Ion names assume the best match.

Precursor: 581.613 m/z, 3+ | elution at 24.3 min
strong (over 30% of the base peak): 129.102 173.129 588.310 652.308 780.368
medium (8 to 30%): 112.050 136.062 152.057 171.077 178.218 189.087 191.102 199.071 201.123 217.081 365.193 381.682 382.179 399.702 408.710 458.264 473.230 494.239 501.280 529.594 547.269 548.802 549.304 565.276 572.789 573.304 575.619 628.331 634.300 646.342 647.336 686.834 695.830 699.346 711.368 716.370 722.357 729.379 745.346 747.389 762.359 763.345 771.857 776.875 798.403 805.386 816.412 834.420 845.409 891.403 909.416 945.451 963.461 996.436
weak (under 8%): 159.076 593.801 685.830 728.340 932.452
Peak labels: 159.076 (int. SA) | 171.077 (int. ST-H2O) | 173.129 (a2) | 189.087 (int. ST) | 191.102 (y2) | 199.071 (int. ES-H2O) | 201.123 (b2) | 217.081 (int. ES) | 365.193 (b7-H2O++) | 381.682 (y7-H2O++) | 408.710 (b8-H2O++) | 458.264 (b4) | 473.230 (b9-H2O++) | 494.239 (y4) | 501.280 (y5-CH4SO) | 547.269 (y5-H2O) | 565.276 (y5) | 588.310 (y6-CH4SO) | 628.331 (b6-H2O) | 634.300 (y6-H2O) | 646.342 (b6) | 652.308 (y6) | 716.370 (y7-CH4SO) | 729.379 (b7-H2O) | 747.389 (b7) | 762.359 (y7-H2O) | 763.345 (y7-NH3) | 771.857 (y14++) | 780.368 (y7) | 816.412 (b8-H2O) | 834.420 (b8) | 845.409 (y8-CH4SO) | 891.403 (y8-H2O) | 909.416 (y8) | 945.451 (b9-H2O) | 963.461 (b9) | 996.436 (y9)
Call: SLKESTTSEQSARM(ox)TA
Chance of being right: 99%
PTMs: oxidation on M14
Chemical formula: C68H119N21O30S
Matched intensity: 67%
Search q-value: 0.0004
Precursor neutral mass: 1741.817 Da
Residues the ladder does not order: S1-L2, K3-E4, S5-T6, R13-M14, T15-A16

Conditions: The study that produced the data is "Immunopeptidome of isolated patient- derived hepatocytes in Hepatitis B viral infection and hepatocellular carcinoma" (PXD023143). The sample under study is from Homo sapiens. Conditions of this sample: extract: HLA-I bound peptides (immunoprecipitation). No protease step here; the peptides were measured undigested. Recorded with HCD fragmentation (instrument: Orbitrap Fusion Lumos).